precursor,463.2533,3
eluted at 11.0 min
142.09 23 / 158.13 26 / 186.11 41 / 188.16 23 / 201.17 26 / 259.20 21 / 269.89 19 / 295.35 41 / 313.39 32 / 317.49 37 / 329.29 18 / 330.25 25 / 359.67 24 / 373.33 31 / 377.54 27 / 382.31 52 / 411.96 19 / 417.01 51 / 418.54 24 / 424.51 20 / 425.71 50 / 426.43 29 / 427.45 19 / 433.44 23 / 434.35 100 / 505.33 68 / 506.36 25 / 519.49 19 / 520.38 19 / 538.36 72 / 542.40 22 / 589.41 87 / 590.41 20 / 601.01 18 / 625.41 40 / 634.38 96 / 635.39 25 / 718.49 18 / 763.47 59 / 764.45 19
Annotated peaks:
m/z 269.89: y2²⁺
m/z 313.39: y3²⁺
m/z 373.33: b4-H2O²⁺
m/z 382.31: b4²⁺
m/z 417.01: b5-H2O²⁺
m/z 425.71: b5²⁺
m/z 433.44: y5-H2O²⁺ or y1-H2O
m/z 434.35: b1
m/z 505.33: b2
m/z 506.36: b2 M+1
m/z 520.38: y2-H2O
m/z 538.36: y2
m/z 625.41: y3
m/z 634.38: b3
m/z 635.39: b3 M+1
m/z 763.47: b4
m/z 764.45: b4 M+1
Candidate: [iTRAQ8plex]-EAEESSK[iTRAQ8plex], 95%
Chemical formula: C44[13C]14H98N14[15N]2O22 | Monoisotopic mass: 1386.7452 Da | Matched intensity: 55% | Cleavages seen: 5 of 6 | Precursor neutral mass: 1386.738 Da | Order not shown by the fragments: S6-K7

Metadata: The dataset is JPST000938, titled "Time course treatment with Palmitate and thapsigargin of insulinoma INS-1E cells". Derived from Rattus rattus. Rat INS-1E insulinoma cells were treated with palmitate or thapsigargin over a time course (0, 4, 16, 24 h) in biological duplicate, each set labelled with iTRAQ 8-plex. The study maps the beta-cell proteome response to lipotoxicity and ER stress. Recorded for this sample: material: INS-1E insulinoma cells; strain: INS-1E. Peptides were generated by digestion with trypsin. How were the spectra acquired? On LTQ Orbitrap Velos, using CID. The fragment scans are low resolution (about ±0.5 m/z).